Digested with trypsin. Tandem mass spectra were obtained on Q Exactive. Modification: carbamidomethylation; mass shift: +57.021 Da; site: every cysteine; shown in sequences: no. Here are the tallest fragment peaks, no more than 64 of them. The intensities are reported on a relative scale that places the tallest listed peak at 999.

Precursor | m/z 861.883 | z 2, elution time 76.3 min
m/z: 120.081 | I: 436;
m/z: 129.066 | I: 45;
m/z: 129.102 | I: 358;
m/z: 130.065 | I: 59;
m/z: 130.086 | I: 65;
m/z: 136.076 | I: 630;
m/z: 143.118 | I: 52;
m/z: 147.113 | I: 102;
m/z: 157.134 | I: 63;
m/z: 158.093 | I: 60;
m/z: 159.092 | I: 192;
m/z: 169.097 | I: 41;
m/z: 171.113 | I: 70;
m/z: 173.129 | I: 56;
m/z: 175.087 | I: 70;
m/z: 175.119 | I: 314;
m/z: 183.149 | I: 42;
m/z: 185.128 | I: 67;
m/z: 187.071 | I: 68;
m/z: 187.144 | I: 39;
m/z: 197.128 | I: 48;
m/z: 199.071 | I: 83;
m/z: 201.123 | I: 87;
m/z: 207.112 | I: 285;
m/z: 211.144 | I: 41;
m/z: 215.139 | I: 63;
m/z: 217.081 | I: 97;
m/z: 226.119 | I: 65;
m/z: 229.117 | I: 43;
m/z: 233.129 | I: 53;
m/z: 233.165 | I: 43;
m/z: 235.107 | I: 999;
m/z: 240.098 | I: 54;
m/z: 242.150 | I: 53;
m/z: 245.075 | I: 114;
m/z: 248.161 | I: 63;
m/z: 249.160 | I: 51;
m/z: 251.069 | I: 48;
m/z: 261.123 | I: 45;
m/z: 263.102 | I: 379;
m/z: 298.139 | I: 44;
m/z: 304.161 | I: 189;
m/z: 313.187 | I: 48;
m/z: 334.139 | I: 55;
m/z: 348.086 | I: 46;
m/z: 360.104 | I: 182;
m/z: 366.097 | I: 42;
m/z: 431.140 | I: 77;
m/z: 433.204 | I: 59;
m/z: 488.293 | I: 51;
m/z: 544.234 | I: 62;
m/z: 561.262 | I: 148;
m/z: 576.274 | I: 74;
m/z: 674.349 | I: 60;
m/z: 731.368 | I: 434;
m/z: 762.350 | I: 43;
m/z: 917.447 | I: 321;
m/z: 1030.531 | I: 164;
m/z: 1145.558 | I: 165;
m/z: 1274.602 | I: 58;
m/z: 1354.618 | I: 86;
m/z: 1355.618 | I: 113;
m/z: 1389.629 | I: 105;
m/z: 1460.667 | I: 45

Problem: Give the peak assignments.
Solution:
120.081	immonium F
143.118	int. GI-CO
158.093	y1-NH3
159.092	immonium W
171.113	int. GI
175.119	y1
187.071	int. AD
201.123	int. DL-CO
217.081	int. DE-CO
229.117	int. DL
235.107	a2
242.150	int. IQ
245.075	int. DE
263.102	b2
304.161	y2
334.139	b3
360.104	int. DED
431.140	int. ADED
433.204	y3
544.234	y4-NH3
561.262	y4
674.349	y5
731.368	y6
917.447	y7
1030.531	y8
1145.558	y9
1274.602	y10
1389.629	y11
1460.667	y12

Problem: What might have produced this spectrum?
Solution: DFADEDLWGIQEER
Probability correct: 99%

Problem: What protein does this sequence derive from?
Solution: Flagellar filament outer layer protein (flaA, Q73M00), residues 293 to 306.

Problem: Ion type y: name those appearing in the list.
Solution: y1, y2, y3, y4, y5, y6, y7, y8, y9, y10, y11 and y12.

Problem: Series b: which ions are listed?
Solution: b2 and b3.